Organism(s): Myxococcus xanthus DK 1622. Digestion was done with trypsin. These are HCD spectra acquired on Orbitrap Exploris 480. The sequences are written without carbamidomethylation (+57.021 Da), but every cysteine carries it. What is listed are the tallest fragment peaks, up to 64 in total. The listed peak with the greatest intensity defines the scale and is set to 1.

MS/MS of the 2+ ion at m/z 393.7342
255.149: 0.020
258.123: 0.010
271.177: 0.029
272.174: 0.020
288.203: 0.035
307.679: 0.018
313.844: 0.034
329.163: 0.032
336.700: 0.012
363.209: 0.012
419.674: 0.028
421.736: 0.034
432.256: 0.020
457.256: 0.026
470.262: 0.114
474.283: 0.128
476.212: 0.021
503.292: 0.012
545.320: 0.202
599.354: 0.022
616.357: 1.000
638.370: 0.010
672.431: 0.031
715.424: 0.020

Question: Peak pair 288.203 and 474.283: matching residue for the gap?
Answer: Gap 186.080: tryptophan (W), residue mass 186.079.

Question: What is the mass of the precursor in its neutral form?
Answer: 785.454 Da, found by subtracting 1.00728 from the m/z and multiplying the difference by 2.

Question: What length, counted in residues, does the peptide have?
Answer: Residues: 7.

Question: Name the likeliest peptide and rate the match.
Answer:
- AVAAWLR, probability 0.99

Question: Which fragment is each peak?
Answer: 258.123 AW internal | 271.177 y2-NH3+ | 288.203 y2+ | 329.163 AAW internal | 457.256 y3-NH3+ | 474.283 y3+ | 545.320 y4+ | 616.357 y5+ | 715.424 y6+

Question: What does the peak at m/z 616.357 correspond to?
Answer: You are looking at y5+ at m/z 616.357, which corresponds to the last 5 residues (AAWLR), charge 1+.

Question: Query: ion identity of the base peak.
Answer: The peak at m/z 616.357 comes from y5+, that is, the last 5 residues (AAWLR), charge 1+.

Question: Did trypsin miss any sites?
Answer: No.

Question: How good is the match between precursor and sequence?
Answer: The mass error is -1.2 ppm, as the calculated m/z is 393.7347.